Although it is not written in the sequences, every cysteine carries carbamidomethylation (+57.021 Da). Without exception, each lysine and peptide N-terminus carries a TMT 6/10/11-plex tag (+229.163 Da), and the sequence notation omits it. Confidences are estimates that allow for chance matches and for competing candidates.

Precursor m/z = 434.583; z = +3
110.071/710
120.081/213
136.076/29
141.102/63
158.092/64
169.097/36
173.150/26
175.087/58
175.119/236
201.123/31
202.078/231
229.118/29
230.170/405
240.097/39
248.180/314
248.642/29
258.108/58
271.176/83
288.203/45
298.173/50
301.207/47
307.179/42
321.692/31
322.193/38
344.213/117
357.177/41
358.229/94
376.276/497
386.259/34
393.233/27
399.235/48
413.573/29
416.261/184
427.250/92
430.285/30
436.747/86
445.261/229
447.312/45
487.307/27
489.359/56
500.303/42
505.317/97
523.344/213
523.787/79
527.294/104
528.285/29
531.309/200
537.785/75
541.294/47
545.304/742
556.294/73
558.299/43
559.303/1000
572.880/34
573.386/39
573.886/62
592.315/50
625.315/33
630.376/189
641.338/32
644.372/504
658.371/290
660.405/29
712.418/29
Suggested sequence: AGSNVVEQIR (prob. 99%)
Modified residues: only the fixed ones
Calculated mass: 1300.7302 Da
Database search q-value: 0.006
Precursor neutral mass: 1300.727 Da
Residues the ladder does not order: none
Peaks accounted for: 158.092 [y1-NH3], 175.119 [y1], 201.123 [internal VE-CO], 229.118 [internal VE], 230.170 [intact tag], 240.097 [internal EQ-H2O], 258.108 [internal EQ], 271.176 [y2-NH3], 288.203 [y2], 301.207 [b1], 357.177 [internal VEQ], 358.229 [b2], 399.235 [y3-NH3], 416.261 [y3], 427.250 [b3-H2O], 445.261 [b3], 527.294 [y4-H2O], 531.309 [a4], 541.294 [b4-H2O], 545.304 [y4], 559.303 [b4], 630.376 [a5], 644.372 [y5], 658.371 [b5]

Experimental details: The specimen is from Chryseobacterium sp. P567. The enzyme used for digestion was trypsin. Note that the data were acquired on Orbitrap Exploris 480 with HCD fragmentation.